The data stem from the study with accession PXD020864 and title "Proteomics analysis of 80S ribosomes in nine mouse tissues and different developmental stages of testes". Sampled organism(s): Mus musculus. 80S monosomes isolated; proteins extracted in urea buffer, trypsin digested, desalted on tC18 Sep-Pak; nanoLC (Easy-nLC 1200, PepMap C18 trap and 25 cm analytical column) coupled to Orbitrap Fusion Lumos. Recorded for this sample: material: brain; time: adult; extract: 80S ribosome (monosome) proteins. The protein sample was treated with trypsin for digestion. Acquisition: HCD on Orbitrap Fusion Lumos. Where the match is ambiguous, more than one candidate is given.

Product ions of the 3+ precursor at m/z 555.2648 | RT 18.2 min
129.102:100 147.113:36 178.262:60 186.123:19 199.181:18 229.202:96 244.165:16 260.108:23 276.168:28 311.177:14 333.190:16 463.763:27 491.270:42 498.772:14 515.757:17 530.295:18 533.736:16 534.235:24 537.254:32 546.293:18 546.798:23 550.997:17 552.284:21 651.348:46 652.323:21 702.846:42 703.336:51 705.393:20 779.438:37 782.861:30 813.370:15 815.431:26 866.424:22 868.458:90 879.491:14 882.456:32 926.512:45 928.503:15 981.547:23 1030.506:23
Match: VC[Carbamidomethyl]TSSVHSESC[Carbamidomethyl]VIAK, 90%
Chemical formula: C67H114N20O25S2
Calculated mass: 1662.7705 Da
Explained intensity: 23%
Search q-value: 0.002
Source protein: Diacylglycerol kinase delta (Dgkd, E9PUQ8)
Protein positions: 662-676
Observed mass: 1662.773 Da
Residues whose order the peaks leave open: S4-V6, H7-A14
Peak labels:
  129.102 y1-H2O
  147.113 y1
  260.108 b2
  515.757 y9(2+)
  652.323 y12(2+)
  702.846 y13(2+)
  782.861 y14(2+)
  1030.506 y9